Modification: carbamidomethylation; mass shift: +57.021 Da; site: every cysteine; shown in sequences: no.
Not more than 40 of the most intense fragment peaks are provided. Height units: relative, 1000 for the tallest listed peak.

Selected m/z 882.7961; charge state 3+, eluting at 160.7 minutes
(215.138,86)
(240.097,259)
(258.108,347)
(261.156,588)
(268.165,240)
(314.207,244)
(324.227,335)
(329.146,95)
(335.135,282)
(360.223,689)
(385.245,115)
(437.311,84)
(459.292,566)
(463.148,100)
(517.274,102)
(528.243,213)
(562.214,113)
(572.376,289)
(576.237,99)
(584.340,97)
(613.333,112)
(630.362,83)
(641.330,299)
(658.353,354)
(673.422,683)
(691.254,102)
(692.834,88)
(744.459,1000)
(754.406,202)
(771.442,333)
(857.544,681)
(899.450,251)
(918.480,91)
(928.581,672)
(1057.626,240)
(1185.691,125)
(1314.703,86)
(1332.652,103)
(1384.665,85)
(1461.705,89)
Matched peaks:
261.156  y2 +NK
360.223  y3 +V
459.292  y4 +V
572.376  y5 +L
673.422  y6 +T
744.459  y7 +A
857.544  y8 +L
928.581  y9 +A
1057.626  y10 +E
1185.691  y11 +Q
335.135  b3 +GNY
658.353  b6 +PLL
771.442  b7 +I
918.480  b8 +M[+15.9949]
1332.652  b12
1461.705  b13 +E
584.340  y11-H2O^2+
528.243  b5-NH3
641.330  b6-NH3
754.406  b7-NH3
630.362  a6
215.138  int TL
240.097  int EQ-H2O
258.108  int EQ
314.207  int TLV
324.227  int PLL
329.146  int QEA
385.245  int ATLV
437.311  int PLLI
463.148  int M[+15.9949]AED
Best candidate: GNYPLLIM[+15.9949]AEDVEQEALATLVVNK
Certainty: very high, 99%
PTMs: oxidation on M8; Formula: C117H192N28O39S; Calculated monoisotopic mass: 2645.3622 Da; Mass error: +1.6 ppm; Cleavages seen: 15 of 23; Protein's organism: Chlamydomonas reinhardtii; Precursor neutral mass: 2645.366 Da; Residues the ladder does not order: G1-Y3, P4-L6, A9-V12, N23-K24

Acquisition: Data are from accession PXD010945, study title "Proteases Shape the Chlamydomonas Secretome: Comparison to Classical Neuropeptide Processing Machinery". Material from Chlamydomonas reinhardtii was analysed. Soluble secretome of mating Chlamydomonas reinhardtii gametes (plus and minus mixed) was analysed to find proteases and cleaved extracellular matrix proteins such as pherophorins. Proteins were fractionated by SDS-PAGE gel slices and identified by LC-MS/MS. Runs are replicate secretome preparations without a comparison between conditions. Conditions of this sample: material: soluble secretome of mating gametes; extract: SDS-PAGE gel slice, tryptic digest. The enzyme used for digestion was trypsin. Source instrument: Orbitrap Fusion.